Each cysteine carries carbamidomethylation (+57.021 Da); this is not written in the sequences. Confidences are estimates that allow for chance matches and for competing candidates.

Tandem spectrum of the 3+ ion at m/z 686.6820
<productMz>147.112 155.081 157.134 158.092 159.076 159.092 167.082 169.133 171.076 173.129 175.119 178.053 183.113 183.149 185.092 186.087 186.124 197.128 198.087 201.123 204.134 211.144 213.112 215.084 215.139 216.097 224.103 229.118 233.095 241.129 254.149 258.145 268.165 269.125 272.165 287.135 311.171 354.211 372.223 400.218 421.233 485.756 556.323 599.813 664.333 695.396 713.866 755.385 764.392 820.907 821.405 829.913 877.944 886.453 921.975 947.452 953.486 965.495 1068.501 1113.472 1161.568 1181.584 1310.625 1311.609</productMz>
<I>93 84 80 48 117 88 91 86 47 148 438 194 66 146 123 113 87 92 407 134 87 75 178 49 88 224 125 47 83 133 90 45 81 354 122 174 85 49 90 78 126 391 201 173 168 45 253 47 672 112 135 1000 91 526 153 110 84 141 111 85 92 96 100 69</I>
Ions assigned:
175.119 → y1 +R
556.323 → y5
421.233 → y7^2+ +ER
485.756 → y8^2+ +E
599.813 → y10^2+ +LD
664.333 → y11^2+ +E
713.866 → y12^2+ +V
764.392 → y13^2+ +T
829.913 → y14^2+ +M
886.453 → y15^2+ +L
921.975 → y16^2+ +A
965.495 → y17^2+ +S
216.097 → b3 +GAS
287.135 → b4 +A
400.218 → b5 +L
158.092 → y1-17
695.396 → y6-17
953.486 → y8-17
1068.501 → y9-17
1181.584 → y10-17
1310.625 → y11-17
755.385 → y13-18^2+
820.907 → y14-18^2+
821.405 → y14-17^2+
877.944 → y15-17^2+
198.087 → b3-18
269.125 → b4-18
372.223 → a5
155.081 → GP internal
159.076 → AS internal
173.129 → TV-28 internal
183.113 → TV-18 internal
201.123 → TV internal
215.084 → MT-18 internal
229.118 → VE internal
233.095 → MT internal
First choice: GASALMTVELDEERGPQVR
Est. probability: 99%
Modifications: none
Calculated mass: 2057.0212 Da
Error: +1.5 ppm
Share of listed intensity explained: 72%
Bonds covered: 12 of 18
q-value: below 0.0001
Protein's organism: Dreissena polymorpha
Neutral mass: 2057.024 Da
Stretches of unproven order: G1-A2, L10-D11, E13-R14, G15-V18

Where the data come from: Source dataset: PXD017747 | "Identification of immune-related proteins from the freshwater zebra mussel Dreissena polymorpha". Sample source (organism): Dreissena polymorpha. Cleavage enzyme: trypsin. Spectrometer: Q Exactive HF.